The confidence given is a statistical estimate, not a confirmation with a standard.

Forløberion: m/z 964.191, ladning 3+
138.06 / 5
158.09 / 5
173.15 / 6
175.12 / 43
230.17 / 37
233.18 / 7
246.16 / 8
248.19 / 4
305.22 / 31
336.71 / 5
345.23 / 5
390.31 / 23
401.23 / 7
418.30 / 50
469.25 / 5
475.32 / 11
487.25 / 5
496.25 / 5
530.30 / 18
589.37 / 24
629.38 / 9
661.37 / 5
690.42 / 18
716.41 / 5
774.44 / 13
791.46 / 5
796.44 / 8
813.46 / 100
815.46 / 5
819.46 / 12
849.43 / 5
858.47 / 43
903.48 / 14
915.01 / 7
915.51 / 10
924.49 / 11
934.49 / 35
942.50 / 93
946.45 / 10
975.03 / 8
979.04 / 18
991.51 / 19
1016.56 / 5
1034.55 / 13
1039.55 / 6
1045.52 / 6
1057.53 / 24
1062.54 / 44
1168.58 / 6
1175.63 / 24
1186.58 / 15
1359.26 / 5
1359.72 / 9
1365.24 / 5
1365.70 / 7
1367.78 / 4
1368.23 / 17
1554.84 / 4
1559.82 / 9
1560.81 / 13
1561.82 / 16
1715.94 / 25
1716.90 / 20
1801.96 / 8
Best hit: (tmtpro)-IGNTEDGALPK(tmtpro)EDEPSVGQVAR
Estimated confidence: 99%
Mods: a TMTpro tag on the N-terminus and a TMTpro tag on K11
Molecular formula: C111[13C]14H206N30[15N]4O43
Theoretical neutral mass: 2889.5329 Da
Bond coverage: 19 of 21
Protein's organism: Mus musculus
Precursor neutral mass: 2889.551 Da
Assigned peaks: {"y8": 813.46, "y9": 942.50, "b1": 418.30, "b8": 1062.54, "y1": 175.12, "y13++": 858.47, "b6": 934.49, "cleaved tag": 305.22, "y13": 1715.94, "b3": 589.37, "b9": 1175.63, "y10": 1057.53, "a1": 390.31, "b7": 991.51, "y16++": 979.04, "b4": 690.42, "y5": 530.30, "y11": 1186.58, "PK(tmtpro)EDE internal": 903.48, "a8": 1034.55, "PK(tmtpro)ED internal": 774.44, "b5": 819.46, "b2": 475.32, "y9-H2O": 924.49, "y14++ M+1": 915.51, "y6": 629.38, "b13++": 975.03, "y8-NH3": 796.44, "y2": 246.16, "y14++": 915.01, "b14++": 1039.55, "b8-NH3": 1045.52, "y11-H2O": 1168.58, "y1-NH3": 158.09, "y3": 345.23, "y7": 716.41, "PSVGQ internal": 469.25, "a5": 791.46}

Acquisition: The biological material was derived from Mus musculus. Recorded for this sample: material: medial prefrontal cortex. Peptides were generated by digestion with trypsin. The peptides were measured on Orbitrap Fusion Lumos.